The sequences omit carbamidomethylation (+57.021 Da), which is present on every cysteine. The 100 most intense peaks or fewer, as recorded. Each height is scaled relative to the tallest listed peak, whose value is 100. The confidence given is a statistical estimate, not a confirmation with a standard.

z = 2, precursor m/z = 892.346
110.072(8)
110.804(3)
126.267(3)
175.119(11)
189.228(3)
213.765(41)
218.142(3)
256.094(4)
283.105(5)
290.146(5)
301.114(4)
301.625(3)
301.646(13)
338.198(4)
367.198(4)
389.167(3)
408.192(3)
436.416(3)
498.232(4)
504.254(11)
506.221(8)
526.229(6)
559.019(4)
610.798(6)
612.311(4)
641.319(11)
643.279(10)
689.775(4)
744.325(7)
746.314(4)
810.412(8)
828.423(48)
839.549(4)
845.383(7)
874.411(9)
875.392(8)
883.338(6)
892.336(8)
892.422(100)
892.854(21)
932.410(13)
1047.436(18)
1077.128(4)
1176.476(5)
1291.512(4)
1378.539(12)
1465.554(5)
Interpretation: GSSSSSDEDSTTHSEDR
Posterior probability: 99%
Mods: none
Molecular formula: C65H102N22O37
Theoretical neutral mass: 1782.6776 Da
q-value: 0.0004
Source protein: Uncharacterized protein (XELAEV_18005801mg, A0A974DXY8)
Location: 88-104
Peak identities:
| m/z | ion |
|---|---|
| 110.072 | H immonium |
| 175.119 | y1 |
| 290.146 | y2 |
| 301.114 | b4-18 |
| 506.221 | y4 |
| 643.279 | y5 |
| 689.775 | y12^2 |
| 744.325 | y6 |
| 845.383 | y7 |
| 883.338 | p-18^2 |
| 932.410 | y8 |
| 1047.436 | y9 |
| 1176.476 | y10 |
| 1291.512 | y11 |
| 1378.539 | y12 |
| 1465.554 | y13 |

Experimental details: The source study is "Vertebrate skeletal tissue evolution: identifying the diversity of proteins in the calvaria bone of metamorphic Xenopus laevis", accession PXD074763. This one is from Xenopus laevis. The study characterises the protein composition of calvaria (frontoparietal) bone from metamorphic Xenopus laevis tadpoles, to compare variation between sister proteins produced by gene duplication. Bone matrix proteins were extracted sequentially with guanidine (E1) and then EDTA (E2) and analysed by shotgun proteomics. Sample conditions: material: calvaria bone (frontoparietal); time: stage NF60 (metamorphic tadpole). The protease here was trypsin. Tandem mass spectra were obtained on Q Exactive HF-X. Multiply charged fragments may be listed at their singly charged m/z, since the data were charge-deconvoluted.